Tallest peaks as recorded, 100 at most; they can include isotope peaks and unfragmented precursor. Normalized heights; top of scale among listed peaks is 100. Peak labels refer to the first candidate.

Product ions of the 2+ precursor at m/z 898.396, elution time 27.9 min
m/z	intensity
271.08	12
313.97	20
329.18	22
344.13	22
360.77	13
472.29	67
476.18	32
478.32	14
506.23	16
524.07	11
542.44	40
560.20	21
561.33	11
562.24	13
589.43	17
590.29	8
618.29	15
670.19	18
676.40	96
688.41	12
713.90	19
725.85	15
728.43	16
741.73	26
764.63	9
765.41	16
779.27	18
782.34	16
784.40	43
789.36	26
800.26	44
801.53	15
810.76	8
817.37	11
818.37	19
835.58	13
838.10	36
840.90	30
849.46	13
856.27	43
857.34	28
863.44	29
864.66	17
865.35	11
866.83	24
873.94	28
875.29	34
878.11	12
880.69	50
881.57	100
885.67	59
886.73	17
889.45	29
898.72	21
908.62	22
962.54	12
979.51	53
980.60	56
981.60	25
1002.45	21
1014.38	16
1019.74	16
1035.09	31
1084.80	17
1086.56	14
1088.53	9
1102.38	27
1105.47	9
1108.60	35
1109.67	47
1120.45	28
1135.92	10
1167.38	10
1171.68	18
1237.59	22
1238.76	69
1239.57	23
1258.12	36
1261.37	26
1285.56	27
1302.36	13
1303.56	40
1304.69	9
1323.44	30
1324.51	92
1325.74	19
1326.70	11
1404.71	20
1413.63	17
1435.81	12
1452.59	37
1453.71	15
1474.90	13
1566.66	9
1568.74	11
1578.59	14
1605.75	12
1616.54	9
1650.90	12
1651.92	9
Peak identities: 676.40: y6 | 1324.51: y12 | 472.29: b5 | 979.51: y9 | 1452.59: y13 | 1108.60: y10 | 476.18: y4 | 889.45: prec-H2O++ | 1120.45: b11 | 1102.38: b11-H2O | 344.13: b4 | 329.18: y3-H2O | 1237.59: y11 | 1002.45: b10-NH3 | 670.19: b7-H2O | 589.43: y5 | 1453.71: y13 isotope | 1578.59: b15 | 688.41: b7 | 817.37: b8 | 1566.66: y14 | 590.29: y5 isotope
Candidate: ASANQSEEDSTSLEEAK
Confidence: 99%
Chemical formula: C70H114N20O35
Intensity explained: 28%
Order not shown by the fragments: A1-A3, D9-T11, A16-K17

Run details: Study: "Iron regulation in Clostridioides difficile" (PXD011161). The material is from Clostridioides difficile 050-P50-2011. Sample conditions: material: cells (cytoplasmic proteome); genotype: wild type; treatment: high iron; dose: 15 µM iron; time: exponential growth phase; medium: Clostridium difficile minimal medium (CDMM). Digestion protease: trypsin. Peptides were fragmented with CID and the spectra were recorded on LTQ Orbitrap Elite. MS2 resolution: low (0.5 m/z tolerance).